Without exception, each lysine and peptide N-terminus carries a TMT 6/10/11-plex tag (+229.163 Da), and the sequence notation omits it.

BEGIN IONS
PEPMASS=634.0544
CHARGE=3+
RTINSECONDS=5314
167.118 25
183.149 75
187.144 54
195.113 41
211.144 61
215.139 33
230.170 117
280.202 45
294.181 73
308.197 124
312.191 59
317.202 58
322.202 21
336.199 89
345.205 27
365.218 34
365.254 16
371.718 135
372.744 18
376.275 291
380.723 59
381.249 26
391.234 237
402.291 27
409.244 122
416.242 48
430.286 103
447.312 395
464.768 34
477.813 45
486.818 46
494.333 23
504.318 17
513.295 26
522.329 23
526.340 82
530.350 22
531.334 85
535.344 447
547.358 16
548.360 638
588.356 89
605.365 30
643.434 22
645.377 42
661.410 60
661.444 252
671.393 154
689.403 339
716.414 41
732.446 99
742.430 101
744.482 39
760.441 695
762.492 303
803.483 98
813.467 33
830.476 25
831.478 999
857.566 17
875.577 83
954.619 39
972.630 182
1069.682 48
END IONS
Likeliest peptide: SITGTAAPPLTLTAK - 99%
Modifications: only the fixed ones
Calculated monoisotopic mass: 1899.1447 Da
Matched intensity: 87%
Bonds covered: 14 of 14
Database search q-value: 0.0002
Taxon: Drosophila melanogaster
Order taken from the database: none
What each peak is: 167.118 is internal-PP-CO, 183.149 is internal-PL-CO, 187.144 is internal-IT-CO, 195.113 is internal-PP, 211.144 is internal-PL, 215.139 is internal-IT, 230.170 is intact tag, 294.181 is internal-PLT-H2O, 308.197 is internal-PPL, 312.191 is internal-PLT, 317.202 is b1, 372.744 is y5-H2O(2+), 376.275 is y1, 402.291 is a2, 409.244 is internal-PPLT, 430.286 is b2, 447.312 is y2, 477.813 is y7-H2O(2+), 486.818 is y7(2+), 522.329 is internal-PPLTL, 526.340 is y8-H2O(2+), 530.350 is y3-H2O, 531.334 is b3, 535.344 is y8(2+), 548.360 is y3, 588.356 is b4, 643.434 is y4-H2O, 661.410 is a5, 661.444 is y4, 671.393 is b5-H2O, 689.403 is b5, 732.446 is a6, 742.430 is b6-H2O, 744.482 is y5-H2O, 760.441 is b6, 762.492 is y5, 803.483 is a7, 813.467 is b7-H2O, 831.478 is b7, 857.566 is y6-H2O, 875.577 is y6, 954.619 is y7-H2O, 972.630 is y7, 1069.682 is y8

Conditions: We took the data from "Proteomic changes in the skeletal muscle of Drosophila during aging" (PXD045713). Sample: Drosophila melanogaster. Conditions of this sample: run type: fraction series; strain: w1118; material: thorax (skeletal muscle), male; mixed conditions: age 1 week and 8 weeks; fraction: 5. The proteins had been digested by trypsin. Instrument: Orbitrap Fusion, HCD.